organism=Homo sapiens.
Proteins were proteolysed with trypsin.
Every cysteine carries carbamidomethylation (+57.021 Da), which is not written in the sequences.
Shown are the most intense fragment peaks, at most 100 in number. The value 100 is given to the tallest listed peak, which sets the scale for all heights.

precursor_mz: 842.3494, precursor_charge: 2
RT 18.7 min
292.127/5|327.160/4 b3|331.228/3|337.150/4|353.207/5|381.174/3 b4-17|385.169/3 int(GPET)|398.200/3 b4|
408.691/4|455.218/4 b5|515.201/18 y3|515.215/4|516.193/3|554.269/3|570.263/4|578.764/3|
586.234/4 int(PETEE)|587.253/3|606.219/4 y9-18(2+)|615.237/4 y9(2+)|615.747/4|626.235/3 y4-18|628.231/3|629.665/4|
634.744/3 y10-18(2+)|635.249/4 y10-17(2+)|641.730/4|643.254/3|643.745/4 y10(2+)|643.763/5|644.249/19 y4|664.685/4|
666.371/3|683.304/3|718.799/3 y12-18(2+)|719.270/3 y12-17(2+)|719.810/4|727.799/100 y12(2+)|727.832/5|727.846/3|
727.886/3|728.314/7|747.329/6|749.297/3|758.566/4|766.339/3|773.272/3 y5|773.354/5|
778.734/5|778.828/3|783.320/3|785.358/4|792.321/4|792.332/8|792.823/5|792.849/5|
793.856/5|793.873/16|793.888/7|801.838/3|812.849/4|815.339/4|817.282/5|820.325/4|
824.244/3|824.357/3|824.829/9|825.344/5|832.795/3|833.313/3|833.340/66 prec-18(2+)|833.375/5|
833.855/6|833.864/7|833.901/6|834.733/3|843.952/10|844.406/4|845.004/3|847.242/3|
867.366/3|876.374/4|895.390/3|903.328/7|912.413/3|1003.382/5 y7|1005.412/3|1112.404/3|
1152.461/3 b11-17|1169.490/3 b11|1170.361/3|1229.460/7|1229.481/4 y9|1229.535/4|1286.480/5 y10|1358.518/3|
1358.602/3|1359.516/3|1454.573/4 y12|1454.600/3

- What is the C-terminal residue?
  Arginine [R].

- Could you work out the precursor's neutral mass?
  1682.684 Da. Working: subtract the proton mass 1.00728 from the m/z, then multiply by 2.

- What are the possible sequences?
  QTPAGPETEEEPY[+79.9663]R
Conf.: high, 99%

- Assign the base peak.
  That peak, m/z 727.799, is y12(2+): the last 12 residues (PAGPETEEEPYR), charge 2+.

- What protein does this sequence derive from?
  Metaxin-1 (MTX1, Q13505), residues 403 to 416.